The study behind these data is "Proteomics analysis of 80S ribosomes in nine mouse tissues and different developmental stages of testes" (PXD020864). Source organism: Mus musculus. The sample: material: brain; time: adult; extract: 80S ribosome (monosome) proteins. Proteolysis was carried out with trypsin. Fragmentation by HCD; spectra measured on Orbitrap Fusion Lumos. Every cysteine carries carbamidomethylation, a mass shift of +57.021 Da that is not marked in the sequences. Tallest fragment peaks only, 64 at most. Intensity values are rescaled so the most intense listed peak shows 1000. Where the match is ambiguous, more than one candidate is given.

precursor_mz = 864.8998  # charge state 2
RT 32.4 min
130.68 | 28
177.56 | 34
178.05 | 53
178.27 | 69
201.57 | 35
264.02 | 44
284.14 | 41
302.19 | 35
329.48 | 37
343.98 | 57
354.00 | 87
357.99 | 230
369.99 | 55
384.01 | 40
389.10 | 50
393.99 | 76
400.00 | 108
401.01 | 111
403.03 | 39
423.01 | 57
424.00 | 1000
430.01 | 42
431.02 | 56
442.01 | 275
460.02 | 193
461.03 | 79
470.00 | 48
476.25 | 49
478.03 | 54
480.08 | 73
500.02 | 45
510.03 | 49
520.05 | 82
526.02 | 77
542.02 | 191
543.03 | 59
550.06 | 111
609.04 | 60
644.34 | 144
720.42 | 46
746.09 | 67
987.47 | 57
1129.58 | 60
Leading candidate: NSDPWAASQQPASNAGK
Estimated probability: 90%
Other candidates: -
Formula: C72H109N23O27; Calculated monoisotopic mass: 1727.7863 Da; Bonds covered: 4 of 16; Source protein: Epsin-2 (Epn2, Q8CHU3); Residues: 368-384; Neutral mass: 1727.785 Da; Residues the ladder does not order: N1-W5, S8-Q10, P11-A12, S13-K17
Fragment annotation:
130.68 | 28 [n/a]
177.56 | 34 [n/a]
178.05 | 53 [n/a]
178.27 | 69 [n/a]
201.57 | 35 [n/a]
264.02 | 44 [n/a]
284.14 | 41 [n/a]
302.19 | 35 [n/a]
329.48 | 37 [n/a]
343.98 | 57 [n/a]
354.00 | 87 [n/a]
357.99 | 230 [n/a]
369.99 | 55 [n/a]
384.01 | 40 [n/a]
389.10 | 50 [n/a]
393.99 | 76 [n/a]
400.00 | 108 [n/a]
401.01 | 111 [n/a]
403.03 | 39 [n/a]
423.01 | 57 [n/a]
424.00 | 1000 [n/a]
430.01 | 42 [n/a]
431.02 | 56 [n/a]
442.01 | 275 [n/a]
460.02 | 193 [n/a]
461.03 | 79 [n/a]
470.00 | 48 [n/a]
476.25 | 49 [y5]
478.03 | 54 [n/a]
480.08 | 73 [n/a]
500.02 | 45 [n/a]
510.03 | 49 [n/a]
520.05 | 82 [n/a]
526.02 | 77 [n/a]
542.02 | 191 [n/a]
543.03 | 59 [n/a]
550.06 | 111 [n/a]
609.04 | 60 [n/a]
644.34 | 144 [y7]
720.42 | 46 [n/a]
746.09 | 67 [n/a]
987.47 | 57 [y10]
1129.58 | 60 [y12]